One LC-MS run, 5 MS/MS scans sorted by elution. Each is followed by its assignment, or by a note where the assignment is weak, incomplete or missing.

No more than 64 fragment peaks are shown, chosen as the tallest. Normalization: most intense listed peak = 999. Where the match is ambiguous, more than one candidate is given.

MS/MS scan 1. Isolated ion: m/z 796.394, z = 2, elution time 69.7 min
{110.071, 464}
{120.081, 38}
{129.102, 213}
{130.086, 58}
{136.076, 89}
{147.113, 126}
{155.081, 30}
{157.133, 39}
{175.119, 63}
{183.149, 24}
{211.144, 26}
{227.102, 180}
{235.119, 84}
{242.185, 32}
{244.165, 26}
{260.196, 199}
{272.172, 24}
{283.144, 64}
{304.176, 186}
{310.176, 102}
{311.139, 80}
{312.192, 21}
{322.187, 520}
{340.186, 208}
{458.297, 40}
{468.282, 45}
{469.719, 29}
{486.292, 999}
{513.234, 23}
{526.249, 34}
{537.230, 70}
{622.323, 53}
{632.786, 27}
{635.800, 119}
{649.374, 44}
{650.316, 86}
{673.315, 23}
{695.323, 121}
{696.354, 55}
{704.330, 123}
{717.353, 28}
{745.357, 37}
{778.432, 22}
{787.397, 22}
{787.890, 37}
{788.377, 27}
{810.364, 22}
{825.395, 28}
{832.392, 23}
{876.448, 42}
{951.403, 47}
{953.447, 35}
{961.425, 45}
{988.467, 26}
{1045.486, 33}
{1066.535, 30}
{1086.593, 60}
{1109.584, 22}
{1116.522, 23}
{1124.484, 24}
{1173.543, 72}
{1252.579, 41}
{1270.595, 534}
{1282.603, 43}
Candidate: AIHPGAGYEGISEYK - 0.99
Formula: C72H106N18O23
Intensity explained: 53%
Residues whose order the peaks leave open: A1-I2, S12-E13
Peak identities:
{110.071, 464} <imm H>
{120.081, 38} <?>
{129.102, 213} <y1-H2O+>
{130.086, 58} <y1-NH3+>
{136.076, 89} <imm Y>
{147.113, 126} <y1+>
{155.081, 30} <internal-PG>
{157.133, 39} <a2+>
{175.119, 63} <?>
{183.149, 24} <?>
{211.144, 26} <?>
{227.102, 180} <?>
{235.119, 84} <internal-HP>
{242.185, 32} <?>
{244.165, 26} <?>
{260.196, 199} <?>
{272.172, 24} <?>
{283.144, 64} <?>
{304.176, 186} <b3-H2O+>
{310.176, 102} <y2+>
{311.139, 80} <?>
{312.192, 21} <?>
{322.187, 520} <b3+>
{340.186, 208} <?>
{458.297, 40} <?>
{468.282, 45} <?>
{469.719, 29} <?>
{486.292, 999} <?>
{513.234, 23} <?>
{526.249, 34} <y4+>
{537.230, 70} <?>
{622.323, 53} <?>
{632.786, 27} <?>
{635.800, 119} <y12++>
{649.374, 44} <?>
{650.316, 86} <?>
{673.315, 23} <?>
{695.323, 121} <y13-H2O++>
{696.354, 55} <y6+>
{704.330, 123} <y13++>
{717.353, 28} <?>
{745.357, 37} <?>
{778.432, 22} <?>
{787.397, 22} <?>
{787.890, 37} <?>
{788.377, 27} <?>
{810.364, 22} <?>
{825.395, 28} <y7+>
{832.392, 23} <?>
{876.448, 42} <?>
{951.403, 47} <?>
{953.447, 35} <b10+>
{961.425, 45} <?>
{988.467, 26} <y8+>
{1045.486, 33} <y9+>
{1066.535, 30} <b11+>
{1086.593, 60} <?>
{1109.584, 22} <?>
{1116.522, 23} <y10+>
{1124.484, 24} <?>
{1173.543, 72} <y11+>
{1252.579, 41} <y12-H2O+>
{1270.595, 534} <y12+>
{1282.603, 43} <b13+>

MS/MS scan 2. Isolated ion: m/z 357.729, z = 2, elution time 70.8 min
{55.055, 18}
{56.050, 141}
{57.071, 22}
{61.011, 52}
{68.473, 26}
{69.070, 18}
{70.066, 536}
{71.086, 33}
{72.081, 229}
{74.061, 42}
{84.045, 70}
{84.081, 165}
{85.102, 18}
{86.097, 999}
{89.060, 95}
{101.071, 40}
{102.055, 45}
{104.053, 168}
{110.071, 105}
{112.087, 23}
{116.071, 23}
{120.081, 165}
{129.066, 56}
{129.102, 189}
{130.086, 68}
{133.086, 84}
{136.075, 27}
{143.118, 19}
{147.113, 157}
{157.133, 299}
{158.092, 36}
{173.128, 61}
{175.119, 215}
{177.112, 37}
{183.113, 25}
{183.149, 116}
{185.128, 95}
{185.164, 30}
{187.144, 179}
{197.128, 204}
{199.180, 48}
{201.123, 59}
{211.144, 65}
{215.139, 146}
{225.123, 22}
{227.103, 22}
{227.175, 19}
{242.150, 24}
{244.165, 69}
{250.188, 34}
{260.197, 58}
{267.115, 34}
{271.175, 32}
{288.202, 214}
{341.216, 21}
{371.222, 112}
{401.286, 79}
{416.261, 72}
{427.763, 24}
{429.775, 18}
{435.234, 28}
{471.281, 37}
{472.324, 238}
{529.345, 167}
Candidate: KGPTALK - 0.35 / IAGVNIK - 0.05
More than one sequence is compatible with the scan.
Peak identities for the leading candidate:
{55.055, 18} <?>
{56.050, 141} <?>
{57.071, 22} <?>
{61.011, 52} <?>
{68.473, 26} <?>
{69.070, 18} <?>
{70.066, 536} <imm P>
{71.086, 33} <?>
{72.081, 229} <?>
{74.061, 42} <imm T>
{84.045, 70} <?>
{84.081, 165} <imm K-NH3>
{85.102, 18} <?>
{86.097, 999} <imm L/I>
{89.060, 95} <?>
{101.071, 40} <?>
{102.055, 45} <?>
{104.053, 168} <?>
{110.071, 105} <?>
{112.087, 23} <?>
{116.071, 23} <?>
{120.081, 165} <?>
{129.066, 56} <?>
{129.102, 189} <y1-H2O+>
{130.086, 68} <y1-NH3+>
{133.086, 84} <?>
{136.075, 27} <?>
{143.118, 19} <?>
{147.113, 157} <y1+>
{157.133, 299} <?>
{158.092, 36} <?>
{173.128, 61} <?>
{175.119, 215} <?>
{177.112, 37} <?>
{183.113, 25} <?>
{183.149, 116} <?>
{185.128, 95} <?>
{185.164, 30} <?>
{187.144, 179} <?>
{197.128, 204} <?>
{199.180, 48} <?>
{201.123, 59} <?>
{211.144, 65} <?>
{215.139, 146} <?>
{225.123, 22} <?>
{227.103, 22} <?>
{227.175, 19} <?>
{242.150, 24} <?>
{244.165, 69} <?>
{250.188, 34} <?>
{260.197, 58} <y2+>
{267.115, 34} <?>
{271.175, 32} <?>
{288.202, 214} <?>
{341.216, 21} <?>
{371.222, 112} <?>
{401.286, 79} <?>
{416.261, 72} <?>
{427.763, 24} <?>
{429.775, 18} <?>
{435.234, 28} <?>
{471.281, 37} <?>
{472.324, 238} <?>
{529.345, 167} <?>

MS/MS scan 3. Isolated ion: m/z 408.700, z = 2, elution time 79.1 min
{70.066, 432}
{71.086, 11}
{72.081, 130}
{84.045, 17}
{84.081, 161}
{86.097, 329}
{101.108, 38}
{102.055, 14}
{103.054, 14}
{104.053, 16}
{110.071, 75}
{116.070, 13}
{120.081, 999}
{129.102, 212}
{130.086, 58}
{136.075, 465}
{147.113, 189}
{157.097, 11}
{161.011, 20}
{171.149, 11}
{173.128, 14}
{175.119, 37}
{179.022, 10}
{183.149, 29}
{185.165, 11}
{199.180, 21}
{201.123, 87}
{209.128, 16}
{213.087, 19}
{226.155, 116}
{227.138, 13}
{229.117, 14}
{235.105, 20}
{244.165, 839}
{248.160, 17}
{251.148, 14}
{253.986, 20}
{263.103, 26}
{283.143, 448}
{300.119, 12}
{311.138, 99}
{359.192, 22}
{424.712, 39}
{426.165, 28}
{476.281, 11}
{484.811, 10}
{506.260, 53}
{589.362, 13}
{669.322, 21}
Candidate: TQMPDPK - 0.90
Formula: C34H57N9O12S
Intensity explained: 40%
Residues whose order the peaks leave open: T1-P4
Peak identities:
{70.066, 432} <imm P>
{71.086, 11} <?>
{72.081, 130} <?>
{84.045, 17} <imm Q-NH3>
{84.081, 161} <imm K-NH3>
{86.097, 329} <?>
{101.108, 38} <imm K>
{102.055, 14} <?>
{103.054, 14} <?>
{104.053, 16} <imm M>
{110.071, 75} <?>
{116.070, 13} <?>
{120.081, 999} <?>
{129.102, 212} <y1-H2O+>
{130.086, 58} <y1-NH3+>
{136.075, 465} <?>
{147.113, 189} <y1+>
{157.097, 11} <?>
{161.011, 20} <?>
{171.149, 11} <?>
{173.128, 14} <?>
{175.119, 37} <?>
{179.022, 10} <?>
{183.149, 29} <?>
{185.165, 11} <?>
{199.180, 21} <?>
{201.123, 87} <?>
{209.128, 16} <?>
{213.087, 19} <b2-NH3+>
{226.155, 116} <y2-H2O+>
{227.138, 13} <y2-NH3+>
{229.117, 14} <?>
{235.105, 20} <?>
{244.165, 839} <y2+>
{248.160, 17} <?>
{251.148, 14} <?>
{253.986, 20} <?>
{263.103, 26} <?>
{283.143, 448} <?>
{300.119, 12} <?>
{311.138, 99} <?>
{359.192, 22} <y3+>
{424.712, 39} <?>
{426.165, 28} <?>
{476.281, 11} <?>
{484.811, 10} <?>
{506.260, 53} <?>
{589.362, 13} <?>
{669.322, 21} <?>

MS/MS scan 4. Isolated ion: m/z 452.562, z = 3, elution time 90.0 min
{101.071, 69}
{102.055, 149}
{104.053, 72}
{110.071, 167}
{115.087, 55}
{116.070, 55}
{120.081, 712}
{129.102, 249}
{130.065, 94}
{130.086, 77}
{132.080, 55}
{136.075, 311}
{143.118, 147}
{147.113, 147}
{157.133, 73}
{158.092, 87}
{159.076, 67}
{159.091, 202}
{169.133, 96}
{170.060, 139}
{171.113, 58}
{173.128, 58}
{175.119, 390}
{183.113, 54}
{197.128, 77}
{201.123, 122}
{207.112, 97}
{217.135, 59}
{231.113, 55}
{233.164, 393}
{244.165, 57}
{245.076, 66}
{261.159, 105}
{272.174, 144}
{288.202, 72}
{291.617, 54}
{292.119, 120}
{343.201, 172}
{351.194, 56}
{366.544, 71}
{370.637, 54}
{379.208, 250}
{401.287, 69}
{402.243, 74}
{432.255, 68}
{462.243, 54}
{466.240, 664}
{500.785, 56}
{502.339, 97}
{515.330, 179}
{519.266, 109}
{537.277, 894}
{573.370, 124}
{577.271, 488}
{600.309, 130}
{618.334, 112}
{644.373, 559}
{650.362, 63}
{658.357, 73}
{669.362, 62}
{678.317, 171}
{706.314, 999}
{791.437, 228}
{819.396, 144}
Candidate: GRTFDEIASGFR - 0.99
Formula: C59H90N18O19
Intensity explained: 48%
Residues whose order the peaks leave open: G1-T3, G10-F11
Peak identities:
{101.071, 69} <?>
{102.055, 149} <imm E>
{104.053, 72} <?>
{110.071, 167} <?>
{115.087, 55} <?>
{116.070, 55} <?>
{120.081, 712} <imm F>
{129.102, 249} <?>
{130.065, 94} <?>
{130.086, 77} <?>
{132.080, 55} <?>
{136.075, 311} <?>
{143.118, 147} <?>
{147.113, 147} <?>
{157.133, 73} <?>
{158.092, 87} <b3++>
{159.076, 67} <internal-AS>
{159.091, 202} <?>
{169.133, 96} <?>
{170.060, 139} <?>
{171.113, 58} <?>
{173.128, 58} <?>
{175.119, 390} <y1+>
{183.113, 54} <?>
{197.128, 77} <?>
{201.123, 122} <?>
{207.112, 97} <?>
{217.135, 59} <?>
{231.113, 55} <?>
{233.164, 393} <?>
{244.165, 57} <?>
{245.076, 66} <internal-DE>
{261.159, 105} <?>
{272.174, 144} <?>
{288.202, 72} <?>
{291.617, 54} <?>
{292.119, 120} <?>
{343.201, 172} <?>
{351.194, 56} <?>
{366.544, 71} <?>
{370.637, 54} <?>
{379.208, 250} <y3+>
{401.287, 69} <?>
{402.243, 74} <?>
{432.255, 68} <?>
{462.243, 54} <b4+>
{466.240, 664} <y4+>
{500.785, 56} <?>
{502.339, 97} <?>
{515.330, 179} <?>
{519.266, 109} <y5-H2O+>
{537.277, 894} <y5+>
{573.370, 124} <?>
{577.271, 488} <b5+>
{600.309, 130} <?>
{618.334, 112} <?>
{644.373, 559} <?>
{650.362, 63} <y6+>
{658.357, 73} <?>
{669.362, 62} <?>
{678.317, 171} <a6+>
{706.314, 999} <b6+>
{791.437, 228} <?>
{819.396, 144} <b7+>

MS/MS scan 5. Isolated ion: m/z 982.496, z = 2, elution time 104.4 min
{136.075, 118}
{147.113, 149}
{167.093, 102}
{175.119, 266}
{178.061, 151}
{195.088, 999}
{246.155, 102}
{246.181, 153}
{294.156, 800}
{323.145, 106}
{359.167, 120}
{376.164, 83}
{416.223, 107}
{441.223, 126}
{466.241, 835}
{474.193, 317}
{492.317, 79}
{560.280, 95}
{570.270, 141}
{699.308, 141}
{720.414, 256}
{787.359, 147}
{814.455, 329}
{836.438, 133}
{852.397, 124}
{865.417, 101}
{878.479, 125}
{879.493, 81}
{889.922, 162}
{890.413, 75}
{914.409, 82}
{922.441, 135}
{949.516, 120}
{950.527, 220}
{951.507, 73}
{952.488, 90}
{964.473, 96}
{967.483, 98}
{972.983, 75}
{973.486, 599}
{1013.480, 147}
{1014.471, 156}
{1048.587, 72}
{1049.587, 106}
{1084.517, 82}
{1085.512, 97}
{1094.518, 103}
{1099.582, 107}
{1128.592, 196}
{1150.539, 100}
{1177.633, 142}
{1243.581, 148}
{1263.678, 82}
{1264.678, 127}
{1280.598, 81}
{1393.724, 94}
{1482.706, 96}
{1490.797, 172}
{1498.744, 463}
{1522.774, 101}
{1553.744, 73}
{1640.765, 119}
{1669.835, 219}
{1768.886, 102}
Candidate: SRDDALEAIKGNLDGFSR - 0.90
Formula: C82H134N26O30
Intensity explained: 29%
Residues whose order the peaks leave open: S1-D3, A5-E7, A8-K10, G11-D14, G15-S17
Peak identities:
{136.075, 118} <?>
{147.113, 149} <?>
{167.093, 102} <?>
{175.119, 266} <y1+>
{178.061, 151} <?>
{195.088, 999} <?>
{246.155, 102} <?>
{246.181, 153} <?>
{294.156, 800} <?>
{323.145, 106} <?>
{359.167, 120} <b3+>
{376.164, 83} <?>
{416.223, 107} <?>
{441.223, 126} <?>
{466.241, 835} <y4+>
{474.193, 317} <b4+>
{492.317, 79} <?>
{560.280, 95} <?>
{570.270, 141} <?>
{699.308, 141} <?>
{720.414, 256} <?>
{787.359, 147} <b7+>
{814.455, 329} <?>
{836.438, 133} <?>
{852.397, 124} <?>
{865.417, 101} <y8+>
{878.479, 125} <?>
{879.493, 81} <?>
{889.922, 162} <?>
{890.413, 75} <?>
{914.409, 82} <?>
{922.441, 135} <?>
{949.516, 120} <?>
{950.527, 220} <?>
{951.507, 73} <?>
{952.488, 90} <?>
{964.473, 96} <?>
{967.483, 98} <?>
{972.983, 75} <?>
{973.486, 599} <precursor-H2O++>
{1013.480, 147} <?>
{1014.471, 156} <?>
{1048.587, 72} <?>
{1049.587, 106} <?>
{1084.517, 82} <?>
{1085.512, 97} <?>
{1094.518, 103} <?>
{1099.582, 107} <b10+>
{1128.592, 196} <?>
{1150.539, 100} <?>
{1177.633, 142} <y11+>
{1243.581, 148} <?>
{1263.678, 82} <?>
{1264.678, 127} <?>
{1280.598, 81} <?>
{1393.724, 94} <?>
{1482.706, 96} <?>
{1490.797, 172} <y14+>
{1498.744, 463} <b14+>
{1522.774, 101} <?>
{1553.744, 73} <?>
{1640.765, 119} <?>
{1669.835, 219} <?>
{1768.886, 102} <?>
Probably co-isolated: GHVFEESQVAGTPMFVVK [z=2] - 147.113 = y1+, 195.088 = b2+, 246.181 = y2+, 294.156 = b3+, 441.223 = b4+, 492.317 = y4+, 570.270 = b5+, 699.308 = b6+, 720.414 = y6+, 878.479 = y8+, 949.516 = y9+, 1048.587 = y10+, 1263.678 = y12+

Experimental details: Species listed for the study: Homo sapiens and Mus musculus. Protease: trypsin. The peptides were measured on Q Exactive.